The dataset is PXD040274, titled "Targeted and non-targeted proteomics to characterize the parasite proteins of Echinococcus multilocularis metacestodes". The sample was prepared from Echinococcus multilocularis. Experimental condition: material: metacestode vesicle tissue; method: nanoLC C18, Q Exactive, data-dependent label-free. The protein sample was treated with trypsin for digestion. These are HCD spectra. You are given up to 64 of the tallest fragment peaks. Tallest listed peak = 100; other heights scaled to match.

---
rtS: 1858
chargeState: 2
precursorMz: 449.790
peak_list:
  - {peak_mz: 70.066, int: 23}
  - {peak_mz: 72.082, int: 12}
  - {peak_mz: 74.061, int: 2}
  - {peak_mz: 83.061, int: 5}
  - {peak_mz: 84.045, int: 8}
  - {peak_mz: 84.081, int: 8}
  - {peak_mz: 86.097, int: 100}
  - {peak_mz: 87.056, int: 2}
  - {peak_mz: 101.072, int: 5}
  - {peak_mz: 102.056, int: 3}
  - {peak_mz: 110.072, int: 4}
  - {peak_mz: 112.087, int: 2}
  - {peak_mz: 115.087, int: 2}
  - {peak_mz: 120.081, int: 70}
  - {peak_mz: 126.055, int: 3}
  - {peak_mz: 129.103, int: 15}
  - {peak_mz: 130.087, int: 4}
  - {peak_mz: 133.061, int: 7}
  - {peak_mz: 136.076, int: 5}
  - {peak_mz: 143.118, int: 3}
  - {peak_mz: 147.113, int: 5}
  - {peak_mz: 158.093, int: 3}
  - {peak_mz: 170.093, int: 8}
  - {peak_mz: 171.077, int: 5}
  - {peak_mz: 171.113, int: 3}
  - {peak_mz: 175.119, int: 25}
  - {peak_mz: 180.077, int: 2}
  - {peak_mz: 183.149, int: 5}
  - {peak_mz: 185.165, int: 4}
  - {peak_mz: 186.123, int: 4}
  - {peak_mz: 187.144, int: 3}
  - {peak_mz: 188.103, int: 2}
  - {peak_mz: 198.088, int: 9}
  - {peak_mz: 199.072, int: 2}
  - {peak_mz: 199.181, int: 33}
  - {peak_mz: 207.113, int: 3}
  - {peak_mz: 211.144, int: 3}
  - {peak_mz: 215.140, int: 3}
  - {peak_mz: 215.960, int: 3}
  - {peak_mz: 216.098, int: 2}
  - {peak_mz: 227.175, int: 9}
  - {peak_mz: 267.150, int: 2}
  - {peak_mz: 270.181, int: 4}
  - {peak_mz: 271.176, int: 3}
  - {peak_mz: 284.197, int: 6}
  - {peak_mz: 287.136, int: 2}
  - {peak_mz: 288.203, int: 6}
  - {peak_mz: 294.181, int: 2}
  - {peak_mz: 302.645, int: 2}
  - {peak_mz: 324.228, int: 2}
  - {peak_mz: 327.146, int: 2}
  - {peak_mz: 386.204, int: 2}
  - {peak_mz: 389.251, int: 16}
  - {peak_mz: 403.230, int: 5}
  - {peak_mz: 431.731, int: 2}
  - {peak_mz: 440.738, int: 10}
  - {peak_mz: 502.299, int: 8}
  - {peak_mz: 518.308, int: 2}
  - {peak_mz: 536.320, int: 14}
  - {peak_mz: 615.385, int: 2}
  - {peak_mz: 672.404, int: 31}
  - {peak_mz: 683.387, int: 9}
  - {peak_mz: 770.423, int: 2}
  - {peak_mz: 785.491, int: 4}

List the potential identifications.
{"LLGLVVER": "very strong"}

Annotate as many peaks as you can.
  175.119 y1 +R
  403.230 y3 +VE
  502.299 y4 +V
  615.385 y5 +L
  672.404 y6 +G
  785.491 y7 +L
  227.175 b2 +LL
  284.197 b3 +G
  158.093 y1-17
  287.136 y2-17
  386.204 y3-17
  199.181 a2
  143.118 internal-LG-28
  171.113 internal-LG
  270.181 internal-GLV
  72.082 imm(V)
  84.045 imm(E-18)
  86.097 imm(L/I)
  102.056 imm(E)
  112.087 imm(R-17)

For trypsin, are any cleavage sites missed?
Missed sites: 0.

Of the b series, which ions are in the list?
b2 and b3.

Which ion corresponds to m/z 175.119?
The ion at m/z 175.119 is y1, corresponding to the last residue (R), charge 1+.

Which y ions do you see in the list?
y1, y3, y4, y5, y6 and y7.